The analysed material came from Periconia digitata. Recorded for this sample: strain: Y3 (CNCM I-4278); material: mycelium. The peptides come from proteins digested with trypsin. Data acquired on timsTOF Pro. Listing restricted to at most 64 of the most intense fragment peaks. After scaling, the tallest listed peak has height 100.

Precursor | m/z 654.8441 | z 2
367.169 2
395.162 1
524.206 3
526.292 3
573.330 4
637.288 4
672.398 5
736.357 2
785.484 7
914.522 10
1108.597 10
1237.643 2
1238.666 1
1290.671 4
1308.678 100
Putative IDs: {"AEGHELVVEGLR": "99%"}
Modified residues: none
Chemical formula: C56H93N17O19
Calculated mass: 1307.6834 Da
Precursor error: -7.4 ppm
Explained intensity: 97%
Bond coverage: 7 of 11
Species: Periconia digitata
Stretches of unproven order: V8-R12
Interpreted peaks:
367.169 2 a4
395.162 1 b4
524.206 3 b5
526.292 3 y9 2+
573.330 4 y5
637.288 4 b6
672.398 5 y6
736.357 2 b7
785.484 7 y7
914.522 10 y8
1108.597 10 y10
1237.643 2 y11
1238.666 1 ?
1290.671 4 ?
1308.678 100 precursor